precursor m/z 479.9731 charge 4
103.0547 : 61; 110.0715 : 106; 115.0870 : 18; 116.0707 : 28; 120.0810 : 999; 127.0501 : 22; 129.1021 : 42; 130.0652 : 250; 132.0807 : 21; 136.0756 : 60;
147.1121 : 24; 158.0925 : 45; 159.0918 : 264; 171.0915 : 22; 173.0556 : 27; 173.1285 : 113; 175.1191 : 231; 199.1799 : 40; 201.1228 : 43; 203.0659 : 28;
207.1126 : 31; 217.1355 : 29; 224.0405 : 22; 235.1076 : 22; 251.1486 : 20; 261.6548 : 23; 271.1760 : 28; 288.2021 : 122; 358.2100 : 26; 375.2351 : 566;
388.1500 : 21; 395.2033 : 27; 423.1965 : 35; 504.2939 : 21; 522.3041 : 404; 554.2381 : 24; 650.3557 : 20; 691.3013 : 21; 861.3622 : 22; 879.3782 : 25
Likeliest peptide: GDLHMHSTWSDGAFSIR (0.99)
PTMs: none
Formula: C83H121N25O26S
Calculated monoisotopic mass: 1915.8635 Da
Precursor mass error: -0.1 ppm
Cleavages seen: 10 of 16
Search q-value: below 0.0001
Protein: DNA polymerase/3'-5' exonuclease PolX (polX, P94544)
Residues: 336-352
Neutral mass: 1915.863 Da
What each peak is: 110.0715 imm H, 120.0810 imm F, 158.0925 y1-17, 159.0918 imm W, 173.0556 b2, 173.1285 int. SI-28, 175.1191 y1, 201.1228 int. SI, 203.0659 int. SD, 207.1126 int. FS-28, 235.1076 int. FS, 251.1486 int. LH, 261.6548 y4(2+), 271.1760 y2-17, 288.2021 y2, 358.2100 y3-17, 375.2351 y3, 395.2033 a4, 423.1965 b4, 504.2939 y4-18, 522.3041 y4, 554.2381 b5, 650.3557 y6, 691.3013 b6, 861.3622 b8-18, 879.3782 b8

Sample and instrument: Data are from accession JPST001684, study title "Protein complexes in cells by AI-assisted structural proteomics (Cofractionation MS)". The sample was obtained from Bacillus subtilis subsp. subtilis str. 168. The sample: strain: 168. The digestion used trypsin. The peptides were measured on Q Exactive.